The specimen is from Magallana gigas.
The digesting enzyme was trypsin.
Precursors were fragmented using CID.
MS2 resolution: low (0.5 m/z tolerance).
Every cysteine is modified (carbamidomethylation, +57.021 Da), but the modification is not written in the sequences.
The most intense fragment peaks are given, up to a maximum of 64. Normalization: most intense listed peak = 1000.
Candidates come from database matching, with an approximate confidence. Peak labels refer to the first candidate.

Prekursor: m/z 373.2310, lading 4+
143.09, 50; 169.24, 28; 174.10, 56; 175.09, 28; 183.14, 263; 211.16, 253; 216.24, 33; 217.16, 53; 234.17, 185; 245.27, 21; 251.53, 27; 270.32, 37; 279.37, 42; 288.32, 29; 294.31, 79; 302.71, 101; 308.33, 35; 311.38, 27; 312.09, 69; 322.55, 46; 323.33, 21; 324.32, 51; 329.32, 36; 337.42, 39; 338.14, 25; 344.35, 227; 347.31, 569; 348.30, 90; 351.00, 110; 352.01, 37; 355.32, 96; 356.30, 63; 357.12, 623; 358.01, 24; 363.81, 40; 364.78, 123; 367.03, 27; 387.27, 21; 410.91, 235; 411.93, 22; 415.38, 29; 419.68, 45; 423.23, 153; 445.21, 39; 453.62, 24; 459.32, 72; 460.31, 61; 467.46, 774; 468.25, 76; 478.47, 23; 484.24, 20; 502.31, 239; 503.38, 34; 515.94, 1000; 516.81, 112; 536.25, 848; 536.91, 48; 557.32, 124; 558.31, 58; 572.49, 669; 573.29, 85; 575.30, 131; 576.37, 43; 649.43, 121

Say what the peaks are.
y2+: 234.17
b9+++: 344.35
y3+: 347.31
b7++: 410.91
b8++: 467.46
b9++: 515.94
y5+: 557.32
y5+ M+1: 558.31
b10++: 572.49
b5-H2O+: 575.30

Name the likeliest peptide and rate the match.
LHDKVNIIPLISK [95%]

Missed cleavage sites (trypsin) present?
1, located after K4.

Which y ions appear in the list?
y2, y3 and y5.

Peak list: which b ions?
b7, b8, b9 and b10.

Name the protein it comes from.
Septin-7 (CGI_10003886, K1PCA0), residues 337 to 349; it is shared, with other genes numbering 5.